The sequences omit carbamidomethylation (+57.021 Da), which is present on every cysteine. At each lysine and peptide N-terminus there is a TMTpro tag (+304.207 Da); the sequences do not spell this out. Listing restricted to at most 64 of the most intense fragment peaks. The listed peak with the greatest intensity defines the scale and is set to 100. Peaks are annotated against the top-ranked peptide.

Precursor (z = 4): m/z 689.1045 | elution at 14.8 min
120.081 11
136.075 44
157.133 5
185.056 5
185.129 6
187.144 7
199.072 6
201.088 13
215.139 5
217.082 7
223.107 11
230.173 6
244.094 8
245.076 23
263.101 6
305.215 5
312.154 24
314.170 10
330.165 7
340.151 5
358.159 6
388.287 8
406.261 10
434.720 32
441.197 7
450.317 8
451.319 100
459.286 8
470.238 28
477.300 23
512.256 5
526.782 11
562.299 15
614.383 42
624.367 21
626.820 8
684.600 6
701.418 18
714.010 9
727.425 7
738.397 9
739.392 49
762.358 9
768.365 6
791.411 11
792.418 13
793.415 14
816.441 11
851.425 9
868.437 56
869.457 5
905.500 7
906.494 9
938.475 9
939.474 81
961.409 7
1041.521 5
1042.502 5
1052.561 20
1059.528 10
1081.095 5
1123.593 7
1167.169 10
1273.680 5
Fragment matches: 451.319 = y1+ | 939.474 = b6+ | 868.437 = b5+ | 739.392 = b4+ | 136.075 = immonium Y | 614.383 = y2+ | 312.154 = int(LDT-H2O) | 477.300 = b2+ | 245.076 = int(DE) | 624.367 = b3+ | 1052.561 = b7+ | 701.418 = y3+ | 201.088 = int(EA) | 120.081 = immonium F | 816.441 = y4+ | 1059.528 = y6+ | 314.170 = int(EAI) | 406.261 = b1+ | 851.425 = y12++ | 244.094 = int(NE) | 459.286 = b2-H2O+ | 217.082 = int(DT) | 330.165 = int(LDT) | 1123.593 = b8+ | 187.144 = int(TL-CO) | 263.101 = int(FD) | 684.600 = parent-H2O++++ | 185.129 = int(AI) | 358.159 = int(ELD) | 199.072 = int(DT-H2O) | 157.133 = int(AI-CO) | 340.151 = int(ELD-H2O) | 215.139 = int(TL) | 305.215 = intact tag | 1042.502 = y6-NH3+ | 1041.521 = y6-H2O+
Peptide: TAFDEAIAELDTLNEDSYK (very high)
Modified residues: only the fixed ones
Chemical formula: C109[13C]14H191N23[15N]4O43
Monoisotopic mass: 2752.3940 Da
Error: -1.9 ppm
Share of listed intensity explained: 71%
Organism: Homo sapiens

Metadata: The sample was prepared from Homo sapiens. The sample: run type: fraction series; material: spinal cord tissue; extract: high-pH reversed-phase peptide fraction; fraction: 58. enzyme=trypsin. The fragmentation method was HCD, and the measurements were made on Orbitrap Astral.